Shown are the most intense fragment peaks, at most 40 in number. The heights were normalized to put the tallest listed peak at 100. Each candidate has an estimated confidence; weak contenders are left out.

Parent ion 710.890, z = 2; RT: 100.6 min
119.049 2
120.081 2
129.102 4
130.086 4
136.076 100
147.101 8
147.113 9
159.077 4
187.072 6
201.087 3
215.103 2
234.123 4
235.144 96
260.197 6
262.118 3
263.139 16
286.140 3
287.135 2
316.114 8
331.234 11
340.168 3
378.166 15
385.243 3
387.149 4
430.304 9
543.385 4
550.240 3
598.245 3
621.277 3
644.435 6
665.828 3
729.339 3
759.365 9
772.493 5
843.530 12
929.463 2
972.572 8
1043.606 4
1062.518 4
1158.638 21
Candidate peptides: {"YVDAEAQTLVALK": "near certain, 99%"}
Mods: none; Formula: C64H105N15O21; Calculated mass: 1419.7609 Da; Bond coverage: 11 of 12; Protein match: Dynein axonemal intermediate chain 4 (BOP5, Q5XPS1); Taxon: Chlamydomonas reinhardtii; Observed mass: 1419.765 Da
Labelled peaks: y(1)-H2O 129.102, y(1)-NH3 130.086, Y immonium 136.076, y(1) 147.113, DA-CO internal 159.077, DA internal 187.072, AE internal 201.087, VD internal 215.103, a(2) 235.144, y(2) 260.197, b(2) 263.139, VDA internal 286.140, DAE internal 316.114, y(3) 331.234, b(3) 378.166, TLVA internal 385.243, DAEA internal 387.149, y(4) 430.304, y(5) 543.385, y(6) 644.435, y(7) 772.493, y(8) 843.530, y(9) 972.572, y(10) 1043.606, y(11) 1158.638

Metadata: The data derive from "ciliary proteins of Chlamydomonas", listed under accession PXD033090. The analysed material came from Chlamydomonas reinhardtii. The study asks how different transition zone proteins control the protein composition of cilia in Chlamydomonas reinhardtii. Cilia were isolated from wild type and three transition zone mutants (tctn1, cep290, nphp4) and profiled by label-free proteomics. Recorded for this sample: strain: 21gr (CC-1690, mt+); genotype: wild type; material: cilia. The proteins had been digested by trypsin. Acquisition: HCD on Q Exactive HF.